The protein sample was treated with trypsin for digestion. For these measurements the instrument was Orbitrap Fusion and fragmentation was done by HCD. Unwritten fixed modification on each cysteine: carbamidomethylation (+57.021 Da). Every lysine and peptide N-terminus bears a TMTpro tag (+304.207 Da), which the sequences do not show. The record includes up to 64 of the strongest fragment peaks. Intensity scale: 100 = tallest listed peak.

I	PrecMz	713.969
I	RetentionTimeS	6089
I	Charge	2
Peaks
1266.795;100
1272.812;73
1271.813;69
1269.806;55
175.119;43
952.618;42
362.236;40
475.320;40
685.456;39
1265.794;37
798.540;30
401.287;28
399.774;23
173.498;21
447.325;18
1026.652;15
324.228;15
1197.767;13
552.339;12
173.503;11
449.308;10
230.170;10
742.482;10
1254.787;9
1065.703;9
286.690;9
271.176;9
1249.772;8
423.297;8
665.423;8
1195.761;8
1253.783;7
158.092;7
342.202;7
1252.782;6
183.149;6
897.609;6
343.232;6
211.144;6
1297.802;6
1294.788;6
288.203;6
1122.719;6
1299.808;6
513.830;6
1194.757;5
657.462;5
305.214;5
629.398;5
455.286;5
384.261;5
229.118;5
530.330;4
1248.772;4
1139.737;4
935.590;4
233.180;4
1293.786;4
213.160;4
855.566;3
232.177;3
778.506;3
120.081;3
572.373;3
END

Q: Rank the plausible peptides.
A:
* GLPILVELLR | secure, 99%

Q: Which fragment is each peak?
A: 175.119: y_1 | 288.203: y_2 | 401.287: y_3 | 530.330: y_4 | 629.398: y_5 | 742.482: y_6 | 855.566: y_7 | 952.618: y_8 | 1065.703: y_9 | 362.236: b_1 | 475.320: b_2 | 572.373: b_3 | 685.456: b_4 | 798.540: b_5 | 897.609: b_6 | 1026.652: b_7 | 1139.737: b_8 | 158.092: y_1-17 | 271.176: y_2-17 | 384.261: y_3-17 | 935.590: y_8-17 | 447.325: a_2 | 657.462: a_4 | 324.228: internal-LPI | 342.202: internal-LVE | 423.297: internal-PILV | 455.286: internal-ILVE | 552.339: internal-PILVE | 665.423: internal-PILVEL | 305.214: cleaved tag

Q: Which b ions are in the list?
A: b1, b2, b3, b4, b5, b6, b7 and b8.